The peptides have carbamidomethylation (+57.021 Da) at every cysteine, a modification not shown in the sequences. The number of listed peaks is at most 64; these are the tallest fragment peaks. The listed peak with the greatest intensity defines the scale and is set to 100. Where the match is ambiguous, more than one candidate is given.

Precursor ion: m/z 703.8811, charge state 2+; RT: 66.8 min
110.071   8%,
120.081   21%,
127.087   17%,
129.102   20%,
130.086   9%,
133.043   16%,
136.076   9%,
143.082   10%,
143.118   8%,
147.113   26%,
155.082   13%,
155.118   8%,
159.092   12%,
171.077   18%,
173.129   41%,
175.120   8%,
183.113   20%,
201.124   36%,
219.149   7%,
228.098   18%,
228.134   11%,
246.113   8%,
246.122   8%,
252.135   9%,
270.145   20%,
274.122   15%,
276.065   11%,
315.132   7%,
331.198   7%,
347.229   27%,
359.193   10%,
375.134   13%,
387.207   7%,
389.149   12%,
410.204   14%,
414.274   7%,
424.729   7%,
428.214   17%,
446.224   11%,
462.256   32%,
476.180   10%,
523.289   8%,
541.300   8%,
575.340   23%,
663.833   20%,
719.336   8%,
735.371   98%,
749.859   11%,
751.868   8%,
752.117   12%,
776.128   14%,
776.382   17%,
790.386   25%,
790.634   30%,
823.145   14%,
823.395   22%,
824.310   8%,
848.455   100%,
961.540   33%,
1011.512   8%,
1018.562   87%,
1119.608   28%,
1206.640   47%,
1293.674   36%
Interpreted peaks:
y1	147.113
y3	347.229
y4	462.256
y5	575.340
y6	735.371
y7	848.455
y7²⁺	424.729
y8	961.540
y9	1018.562
y10	1119.608
y11	1206.640
y12	1293.674
b2	201.124
b5	446.224
y1-H2O	129.102
y1-NH3	130.086
b2-H2O	183.113
b3-H2O	270.145
b5-H2O	428.214
b6-H2O	541.300
a2	173.129
int(IC)	274.122
int(STGL)	359.193
int(LIC)	387.207
int(CID)	389.149
int(CIDS)	476.180
imm. C(cam)	133.043
Peptide matches:
1. LSSTGLICIDSLK - 99%
Mods: only the fixed ones
Elemental formula: C60H107N15O21S
Calculated monoisotopic mass: 1405.7487 Da
Error: -0.7 ppm
Matched intensity: 63%
Protein: Fibrillin-2 (Fbn2, Q61555)
Species: Mus musculus
Order taken from the database: S11-L12

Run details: This one is from Mus musculus. Sample details: material: extracellular matrix deposited by neonatal dermal fibroblasts; genotype: Spag17 heterozygous; extract: decellularized matrix, urea solubilized, deglycosylated, Lys-C/trypsin digest. Enzyme: trypsin. Acquisition was done on LTQ Orbitrap Velos.